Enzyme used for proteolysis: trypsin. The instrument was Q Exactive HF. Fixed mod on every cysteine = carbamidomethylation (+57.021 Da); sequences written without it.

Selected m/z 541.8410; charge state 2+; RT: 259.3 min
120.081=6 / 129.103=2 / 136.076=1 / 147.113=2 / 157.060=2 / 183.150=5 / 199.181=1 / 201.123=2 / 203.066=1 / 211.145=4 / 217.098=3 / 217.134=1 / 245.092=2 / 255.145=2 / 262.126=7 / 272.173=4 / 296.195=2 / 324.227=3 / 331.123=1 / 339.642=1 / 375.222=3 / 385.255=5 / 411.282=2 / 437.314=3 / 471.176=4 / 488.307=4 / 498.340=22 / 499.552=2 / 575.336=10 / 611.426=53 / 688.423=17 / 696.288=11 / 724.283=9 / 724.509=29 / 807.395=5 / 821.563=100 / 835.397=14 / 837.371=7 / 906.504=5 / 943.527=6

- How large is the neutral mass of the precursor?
  1081.667 Da, where the mass equals 2 times (m/z − 1.00728).

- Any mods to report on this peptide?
  No reportable modification.

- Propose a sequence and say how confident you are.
  #1 FNPLLLIPR (0.99)

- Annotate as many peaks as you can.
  {"272.173": "y2", "385.255": "y3", "498.340": "y4", "611.426": "y5", "724.509": "y6", "821.563": "y7", "411.282": "y7++", "255.145": "y2-NH3", "245.092": "b2-NH3", "183.150": "internal PL-CO", "211.145": "internal PL", "324.227": "internal PLL", "437.314": "internal PLLL", "120.081": "F immonium"}

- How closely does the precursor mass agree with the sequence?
  Since the calculated m/z is 541.8397, the error works out to +2.4 ppm.

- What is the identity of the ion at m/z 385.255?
  What appears at m/z 385.255 is y3, namely the last 3 residues (IPR), charge 1+.

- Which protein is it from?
  Uncharacterized protein (BN1205_081410, B9QEV1, Toxoplasma gondii), residues 614 to 622.